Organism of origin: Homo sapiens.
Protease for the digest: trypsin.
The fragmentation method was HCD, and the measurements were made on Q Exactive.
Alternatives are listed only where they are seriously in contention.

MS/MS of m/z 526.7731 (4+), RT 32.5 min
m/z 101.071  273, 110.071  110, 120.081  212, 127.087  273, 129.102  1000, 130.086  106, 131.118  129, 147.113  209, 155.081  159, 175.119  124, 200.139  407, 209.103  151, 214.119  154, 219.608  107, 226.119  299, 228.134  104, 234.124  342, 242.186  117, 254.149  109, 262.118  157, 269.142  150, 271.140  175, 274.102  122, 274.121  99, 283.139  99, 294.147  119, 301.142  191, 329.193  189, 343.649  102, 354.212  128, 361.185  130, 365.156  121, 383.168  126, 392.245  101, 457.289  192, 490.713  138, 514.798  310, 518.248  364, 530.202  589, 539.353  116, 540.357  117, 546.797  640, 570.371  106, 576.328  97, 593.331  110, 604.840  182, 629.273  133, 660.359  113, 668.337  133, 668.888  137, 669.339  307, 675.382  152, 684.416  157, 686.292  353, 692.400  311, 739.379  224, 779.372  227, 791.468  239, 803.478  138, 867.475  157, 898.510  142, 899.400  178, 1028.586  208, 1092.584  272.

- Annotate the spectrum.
  y1 +K = 147.113, y2 +M(ox) = 294.147, y6 = 668.337, y7 +A = 739.379, y8 +K = 867.475, y10 +PQ = 1092.584, y10++ = 546.797, y12++ +NL = 660.359, b2 +AH = 209.103, b4 +SS = 383.168, b5 +M(ox) = 530.202, b6 +V = 629.273, b7 +G = 686.292, b7++ = 343.649, b9 +VN = 899.400, y1-H2O = 129.102, y1-NH3 = 130.086, y4-NH3++ = 269.142, y7-CH4SO = 675.382, y8-CH4SO = 803.478, y10-CH4SO = 1028.586, y10-CH4SO++ = 514.798, b4-H2O = 365.156, int GGF = 262.118, int GVN = 271.140, int PQK = 354.212, imm. Q = 101.071, imm. H = 110.071, imm. F = 120.081

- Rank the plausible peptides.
  #1 AHSSM(ox)VGVNLPQKAGGFLM(ox)K | 0.99
Likely also present: GPQVSGELKGPGVDVNLKGPR [z=4] - b2 = 155.081, y1 = 175.119, b3 = 283.139, y3 = 329.193, y4 = 457.289, y5 = 570.371, y6 = 684.416, y8 = 898.510